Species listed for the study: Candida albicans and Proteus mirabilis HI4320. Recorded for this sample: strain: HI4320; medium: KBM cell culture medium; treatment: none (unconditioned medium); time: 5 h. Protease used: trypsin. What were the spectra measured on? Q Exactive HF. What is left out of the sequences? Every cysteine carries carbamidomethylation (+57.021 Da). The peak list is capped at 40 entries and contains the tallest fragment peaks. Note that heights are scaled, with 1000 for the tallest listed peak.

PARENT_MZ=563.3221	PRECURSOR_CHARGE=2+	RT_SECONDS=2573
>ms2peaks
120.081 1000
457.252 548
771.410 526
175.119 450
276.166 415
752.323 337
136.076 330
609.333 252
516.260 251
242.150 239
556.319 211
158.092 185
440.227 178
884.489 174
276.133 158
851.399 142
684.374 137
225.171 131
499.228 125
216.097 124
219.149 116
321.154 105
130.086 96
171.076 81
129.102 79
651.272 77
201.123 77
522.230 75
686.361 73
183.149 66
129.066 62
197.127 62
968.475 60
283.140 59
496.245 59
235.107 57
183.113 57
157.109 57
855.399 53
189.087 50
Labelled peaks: 175.119: y1 +R | 457.252: y4 +PAN | 556.319: y5 +V | 684.374: y6 +Q | 771.410: y7 +S | 884.489: y8 +L | 129.066: b2 +AG | 242.150: b3 +I | 157.109: y1-H2O | 158.092: y1-NH3 | 440.227: y4-NH3 | 283.140: int(PAN)
Sequence: AGILSQVPANR (99%)
Modifications: none; Calculated mass: 1124.6302 Da; Mass error: -0.5 ppm; Protein: 3-oxoacyl-[acyl-carrier-protein] reductase (fabG, B4ETC9); Protein's organism: Proteus mirabilis; Measured neutral mass: 1124.630 Da; Order not shown by the fragments: A1-G2, P8-N10
Another precursor seems to contribute: AGFVTEMDTR [z=2] - 276.133: b3 | 276.166: y2 | 522.230: y4 | 651.272: y5 | 752.323: y6